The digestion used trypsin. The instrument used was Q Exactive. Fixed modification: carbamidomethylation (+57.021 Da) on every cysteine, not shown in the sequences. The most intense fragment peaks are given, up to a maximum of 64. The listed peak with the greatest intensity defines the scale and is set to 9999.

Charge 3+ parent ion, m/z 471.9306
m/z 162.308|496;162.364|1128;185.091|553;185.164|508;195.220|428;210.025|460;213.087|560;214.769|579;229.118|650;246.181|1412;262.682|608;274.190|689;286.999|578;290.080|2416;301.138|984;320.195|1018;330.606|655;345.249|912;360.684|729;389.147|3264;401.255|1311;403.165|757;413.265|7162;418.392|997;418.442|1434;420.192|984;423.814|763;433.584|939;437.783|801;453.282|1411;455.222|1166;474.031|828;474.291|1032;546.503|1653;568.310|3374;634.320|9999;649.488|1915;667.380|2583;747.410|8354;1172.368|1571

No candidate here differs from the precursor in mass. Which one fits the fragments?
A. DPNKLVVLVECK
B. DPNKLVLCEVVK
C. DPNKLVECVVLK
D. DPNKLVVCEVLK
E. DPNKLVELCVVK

Candidate B, DPNKLVLCEVVK.

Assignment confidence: 99%
Peak identities: y5 (634.320) | y6 (747.410) | b5 (568.310) | internal CEV (389.147) | b6 (667.380) | internal CE (290.080) | y2 (246.181) | internal PNKL (453.282) | b4 (455.222) | y4 (474.291) | y3 (345.249) | internal LCE (403.165) | internal EV (229.118) | b2 (213.087) | a2 (185.091)